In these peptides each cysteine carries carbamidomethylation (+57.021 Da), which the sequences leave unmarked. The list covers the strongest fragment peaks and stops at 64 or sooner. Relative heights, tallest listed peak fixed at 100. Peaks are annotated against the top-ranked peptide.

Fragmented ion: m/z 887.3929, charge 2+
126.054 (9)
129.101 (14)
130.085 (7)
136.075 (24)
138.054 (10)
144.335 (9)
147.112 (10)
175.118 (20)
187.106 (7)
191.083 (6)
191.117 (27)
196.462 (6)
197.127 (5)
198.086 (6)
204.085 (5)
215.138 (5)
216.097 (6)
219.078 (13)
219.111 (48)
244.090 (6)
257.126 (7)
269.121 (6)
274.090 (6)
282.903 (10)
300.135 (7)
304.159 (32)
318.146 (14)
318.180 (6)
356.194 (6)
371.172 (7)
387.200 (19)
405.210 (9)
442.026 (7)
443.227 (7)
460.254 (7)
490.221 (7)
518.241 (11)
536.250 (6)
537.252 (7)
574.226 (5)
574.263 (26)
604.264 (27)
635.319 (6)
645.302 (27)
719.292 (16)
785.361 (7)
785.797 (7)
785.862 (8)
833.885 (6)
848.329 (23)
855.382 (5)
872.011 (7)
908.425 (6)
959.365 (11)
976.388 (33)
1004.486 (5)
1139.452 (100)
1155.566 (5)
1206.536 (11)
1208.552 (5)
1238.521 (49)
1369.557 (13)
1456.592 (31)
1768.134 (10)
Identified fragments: 175.118 y1 +R, 304.159 y2 +E, 490.221 y4 +GE, 604.264 y5 +N, 719.292 y6 +D, 848.329 y7 +E, 976.388 y8 +Q, 1139.452 y9 +Y, 1238.521 y10 +V, 1369.557 y11 +M, 1456.592 y12 +S, 219.111 b2 +AF, 318.180 b3 +V, 405.210 b4 +S, 536.250 b5 +M, 635.319 b6 +V, 959.365 y8-17, 387.200 b4-18, 518.241 b5-18, 908.425 b8-18, 191.117 a2, 187.106 int VS, 191.083 int SM-28, 219.078 int SM, 300.135 int VSM-18, 318.146 int VSM, 136.075 imm. Y
Sequences that fit:
* AFVSMVYQEDNGEER, 99%
Modifications: none; Error: +2.1 ppm; Matched intensity: 65%; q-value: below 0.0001; Organism: Sparus aurata; Precursor neutral mass: 1772.771 Da; Order not shown by the fragments: A1-F2, G12-E13

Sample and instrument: Derived from Sparus aurata. The sample: material: skin mucus; treatment: hypoxia. Protease: trypsin. MS instrument: Q Exactive.